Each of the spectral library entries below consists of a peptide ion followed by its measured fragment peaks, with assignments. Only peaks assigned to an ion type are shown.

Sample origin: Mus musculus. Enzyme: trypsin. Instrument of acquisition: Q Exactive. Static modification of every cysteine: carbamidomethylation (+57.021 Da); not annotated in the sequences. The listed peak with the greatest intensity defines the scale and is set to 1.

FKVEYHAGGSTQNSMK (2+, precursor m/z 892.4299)
productMz: 129.102 RelativeIntensity: 0.819 ion: y1-H2O
productMz: 147.113 RelativeIntensity: 0.373 ion: y1
productMz: 276.170 RelativeIntensity: 0.357 ion: b2
productMz: 365.186 RelativeIntensity: 0.217 ion: y3
productMz: 375.239 RelativeIntensity: 0.276 ion: b3
productMz: 479.229 RelativeIntensity: 0.199 ion: y4
productMz: 504.283 RelativeIntensity: 0.202 ion: b4
productMz: 667.344 RelativeIntensity: 0.245 ion: b5
productMz: 746.337 RelativeIntensity: 0.374 ion: y14-NH3++
productMz: 753.854 RelativeIntensity: 0.231 ion: b14++
productMz: 754.844 RelativeIntensity: 0.528 ion: y14++
productMz: 804.406 RelativeIntensity: 0.531 ion: b6
productMz: 818.889 RelativeIntensity: 0.179 ion: y15++
productMz: 883.424 RelativeIntensity: 0.300 ion: precursor-H2O++
productMz: 883.914 RelativeIntensity: 0.506 ion: precursor-NH3++
productMz: 909.410 RelativeIntensity: 0.944 ion: y9
productMz: 980.445 RelativeIntensity: 1.000 ion: y10
productMz: 1117.506 RelativeIntensity: 0.859 ion: y11
productMz: 1280.571 RelativeIntensity: 0.409 ion: y12
productMz: 1409.605 RelativeIntensity: 0.322 ion: y13
Assignment confidence: 0.99